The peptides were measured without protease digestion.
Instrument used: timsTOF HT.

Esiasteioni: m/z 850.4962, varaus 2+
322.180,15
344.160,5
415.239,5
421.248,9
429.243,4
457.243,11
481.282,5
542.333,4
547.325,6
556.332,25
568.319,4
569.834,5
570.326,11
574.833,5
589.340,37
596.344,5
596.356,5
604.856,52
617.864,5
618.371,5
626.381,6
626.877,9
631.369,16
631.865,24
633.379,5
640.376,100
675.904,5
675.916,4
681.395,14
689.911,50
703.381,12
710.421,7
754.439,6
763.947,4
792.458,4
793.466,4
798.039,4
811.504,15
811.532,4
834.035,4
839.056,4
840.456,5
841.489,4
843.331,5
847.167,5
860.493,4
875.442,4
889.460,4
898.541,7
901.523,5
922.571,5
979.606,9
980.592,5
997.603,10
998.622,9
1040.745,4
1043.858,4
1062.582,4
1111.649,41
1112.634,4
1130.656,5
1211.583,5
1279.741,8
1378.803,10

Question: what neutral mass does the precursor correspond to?
In daltons, 1698.978, from (m/z − 1.00728) × 2.

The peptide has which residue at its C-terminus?
Valine, symbol V.

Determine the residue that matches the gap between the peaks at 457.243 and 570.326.
Spacing 113.083 -> leucine or isoleucine (L/I), residue mass 113.084.

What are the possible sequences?
AANSLLKLSVNPAVFGV
Confidence: 99%

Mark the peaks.
640.376: b13^2
604.856: b12^2
689.911: b14^2
1111.649: b11
589.340: y6
556.332: b11^2
631.865: b13-17^2
631.369: b13-18^2
322.180: y3
811.504: b8
681.395: b7-17
703.381: y7
570.326: b6
457.243: b5
997.603: b10
1378.803: b14
979.606: b10-18
421.248: y4
1279.741: b13
898.541: b9
754.439: b15-18^2
547.325: b11-18^2
1130.656: y11
980.592: b10-17
344.160: b4
596.344: b12-17^2
1112.634: y11-18
542.333: a6
841.489: parent-18^2